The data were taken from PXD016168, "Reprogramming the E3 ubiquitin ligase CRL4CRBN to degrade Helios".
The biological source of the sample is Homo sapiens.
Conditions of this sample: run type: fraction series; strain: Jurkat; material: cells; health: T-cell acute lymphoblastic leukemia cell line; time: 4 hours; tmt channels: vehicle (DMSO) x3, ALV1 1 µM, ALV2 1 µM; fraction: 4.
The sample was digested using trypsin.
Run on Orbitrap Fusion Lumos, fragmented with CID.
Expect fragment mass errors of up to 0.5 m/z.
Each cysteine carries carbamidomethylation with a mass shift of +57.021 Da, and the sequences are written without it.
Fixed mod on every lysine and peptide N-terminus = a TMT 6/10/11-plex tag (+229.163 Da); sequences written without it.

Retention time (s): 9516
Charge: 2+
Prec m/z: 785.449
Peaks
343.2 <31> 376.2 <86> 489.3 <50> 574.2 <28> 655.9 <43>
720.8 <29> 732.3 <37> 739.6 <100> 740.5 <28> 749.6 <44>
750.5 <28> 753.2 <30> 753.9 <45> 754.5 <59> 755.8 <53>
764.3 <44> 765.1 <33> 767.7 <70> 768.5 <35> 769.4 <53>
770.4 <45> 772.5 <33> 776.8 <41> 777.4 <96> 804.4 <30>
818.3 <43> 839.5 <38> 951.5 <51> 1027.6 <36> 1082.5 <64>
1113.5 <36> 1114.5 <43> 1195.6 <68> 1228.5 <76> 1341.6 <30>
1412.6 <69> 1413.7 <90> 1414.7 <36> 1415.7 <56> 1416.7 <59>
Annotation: y1 +K at 376.2; y2 +I at 489.3; y4 +FM at 767.7; y8 at 1113.5; b1 +L at 343.2; b5 at 732.3; prec-H2O^2 at 776.8
Candidates:
- LNSGMAFMIK: very likely
Molecular formula: C65[13C]8H122N14[15N]2O17S2 | Monoisotopic mass: 1568.8824 Da | Explained intensity: 18% | From protein: Rho GTPase-activating protein 19 (ARHGAP19, Q14CB8) | Location: 293-302 | Order not shown by the fragments: S3-M5, F7-M8